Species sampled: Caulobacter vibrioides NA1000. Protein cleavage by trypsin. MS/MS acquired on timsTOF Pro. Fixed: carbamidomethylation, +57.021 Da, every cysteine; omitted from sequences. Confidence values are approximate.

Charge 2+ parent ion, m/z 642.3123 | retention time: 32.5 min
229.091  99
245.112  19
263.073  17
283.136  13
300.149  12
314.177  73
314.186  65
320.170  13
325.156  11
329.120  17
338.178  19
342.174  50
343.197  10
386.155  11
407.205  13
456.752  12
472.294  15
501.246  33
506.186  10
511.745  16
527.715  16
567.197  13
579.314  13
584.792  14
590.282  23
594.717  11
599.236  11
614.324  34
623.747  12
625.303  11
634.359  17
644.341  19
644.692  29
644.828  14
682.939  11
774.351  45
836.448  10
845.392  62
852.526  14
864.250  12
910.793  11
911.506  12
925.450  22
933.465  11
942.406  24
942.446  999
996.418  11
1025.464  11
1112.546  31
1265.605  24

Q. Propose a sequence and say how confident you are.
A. NGGLPACLYYR
Match probability: 0.99
Alternative assignments: n/a

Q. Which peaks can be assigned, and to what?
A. 229.091 = b3 | 314.177 = a4 | 320.170 = y2-H2O | 338.178 = y2 | 342.174 = b4 | 501.246 = y3 | 614.324 = y4 | 774.351 = y5 | 845.392 = y6 | 942.446 = y7 | 1112.546 = y9

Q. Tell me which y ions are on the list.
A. y2, y3, y4, y5, y6, y7 and y9.

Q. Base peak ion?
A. m/z 942.446 represents y7, namely the last 7 residues (PACLYYR), charge 1+.